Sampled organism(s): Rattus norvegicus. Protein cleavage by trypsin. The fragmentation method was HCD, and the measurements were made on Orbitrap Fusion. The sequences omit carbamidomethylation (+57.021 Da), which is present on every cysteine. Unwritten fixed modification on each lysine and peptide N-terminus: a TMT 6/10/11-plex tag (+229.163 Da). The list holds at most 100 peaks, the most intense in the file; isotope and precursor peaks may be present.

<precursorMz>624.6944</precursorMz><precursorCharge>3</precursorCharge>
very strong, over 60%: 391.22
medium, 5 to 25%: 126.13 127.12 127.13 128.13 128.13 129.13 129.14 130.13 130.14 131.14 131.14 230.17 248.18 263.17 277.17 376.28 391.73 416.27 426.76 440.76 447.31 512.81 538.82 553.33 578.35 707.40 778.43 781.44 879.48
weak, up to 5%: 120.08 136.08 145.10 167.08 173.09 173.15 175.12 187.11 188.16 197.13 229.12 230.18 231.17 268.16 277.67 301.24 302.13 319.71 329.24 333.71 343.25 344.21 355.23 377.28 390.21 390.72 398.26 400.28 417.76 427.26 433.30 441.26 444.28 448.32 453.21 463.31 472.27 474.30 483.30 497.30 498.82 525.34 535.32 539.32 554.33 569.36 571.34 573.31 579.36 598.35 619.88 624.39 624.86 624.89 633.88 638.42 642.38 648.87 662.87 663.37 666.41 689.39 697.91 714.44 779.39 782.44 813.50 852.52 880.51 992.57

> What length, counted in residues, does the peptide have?
13 amino acid residues.

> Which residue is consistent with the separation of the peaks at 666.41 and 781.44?
With a residue mass of 115.03, aspartate (D) matches the gap of 115.03.

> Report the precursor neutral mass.
The expression (m/z − 1.00728) × 3 evaluates to 1871.061 Da.

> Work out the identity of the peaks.
  126.13 reporter ion
  127.12 reporter ion
  127.13 reporter ion
  128.13 reporter ion
  128.13 reporter ion
  129.13 reporter ion
  129.14 reporter ion
  130.13 reporter ion
  130.14 reporter ion
  131.14 reporter ion
  131.14 reporter ion
  145.10 int TA-28
  173.09 int TA
  229.12 int ID
  230.17 tag ion
  231.17 tag ion isotope
  268.16 b3-18^2+
  277.17 b3^2+
  277.67 b3^2+ isotope
  301.24 a1
  302.13 int TAE
  329.24 b1
  333.71 b4^2+
  376.28 y1
  377.28 y1 isotope
  391.22 b5^2+
  391.73 b5^2+ isotope
  398.26 b2-18
  416.27 b2
  440.76 b6^2+
  441.26 b6^2+ isotope
  447.31 y2
  448.32 y2 isotope
  453.21 int SHID
  497.30 b7^2+
  525.34 a3
  535.32 b3-18
  538.82 b8-18^2+
  539.32 b8-18^2+ isotope
  553.33 b3
  554.33 b3 isotope
  578.35 y3
  579.36 y3 isotope
  638.42 a4
  666.41 b4
  689.39 y4-18
  707.40 y4
  778.43 y5
  781.44 b5
  782.44 b5 isotope
  852.52 a6
  879.48 y6
  880.51 b6
  992.57 y7

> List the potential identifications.
VSHIDVITAEMAK - 0.99

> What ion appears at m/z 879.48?
Ion: y6. m/z: 879.48. Corresponds to the last 6 residues (TAEMAK), charge 1+.

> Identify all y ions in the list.
y1, y2, y3, y4, y5, y6 and y7.

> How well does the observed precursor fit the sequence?
theoretical_mz=624.6937; error=+1.2 ppm.